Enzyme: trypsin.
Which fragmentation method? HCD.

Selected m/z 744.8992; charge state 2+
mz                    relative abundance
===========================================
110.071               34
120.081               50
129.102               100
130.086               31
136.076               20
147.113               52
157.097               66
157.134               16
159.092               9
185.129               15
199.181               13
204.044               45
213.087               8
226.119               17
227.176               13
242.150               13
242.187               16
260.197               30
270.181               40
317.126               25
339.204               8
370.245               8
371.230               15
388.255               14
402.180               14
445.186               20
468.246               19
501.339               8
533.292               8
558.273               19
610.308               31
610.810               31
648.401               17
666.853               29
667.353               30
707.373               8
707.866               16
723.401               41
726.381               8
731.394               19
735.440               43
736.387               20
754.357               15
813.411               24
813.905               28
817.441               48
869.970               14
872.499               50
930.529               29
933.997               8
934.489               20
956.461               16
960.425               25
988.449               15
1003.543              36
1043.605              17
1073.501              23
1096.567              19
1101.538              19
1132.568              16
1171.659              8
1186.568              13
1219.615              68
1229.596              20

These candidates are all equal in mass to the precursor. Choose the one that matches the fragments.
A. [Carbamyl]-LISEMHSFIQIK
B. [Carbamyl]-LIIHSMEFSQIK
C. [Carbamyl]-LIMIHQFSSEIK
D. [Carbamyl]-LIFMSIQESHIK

A
Count of matched b and y ions: 16 for A, 10 for B, 8 for C and 8 for D.

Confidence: high
Fragment ions: imm. H (110.07), imm. F (120.08), a1 (129.10), y1-NH3 (130.09), y1 (147.11), b1 (157.10), internal IQ (242.15), a2 (242.19), y2 (260.20), b2 (270.18), b3-H2O (339.20), y3-H2O (370.25), y3-NH3 (371.23), y3 (388.26), b4-H2O (468.25), y4 (501.34), y10++ (610.31), y10++ isotope (610.81), y11++ (666.85), y11++ isotope (667.35), y6 (735.44), precursor-NH3++ (736.39), b6 (754.36), y7 (872.50), b8 (988.45), y8 (1003.54), b9 (1101.54), y10 (1219.62), b10 (1229.60)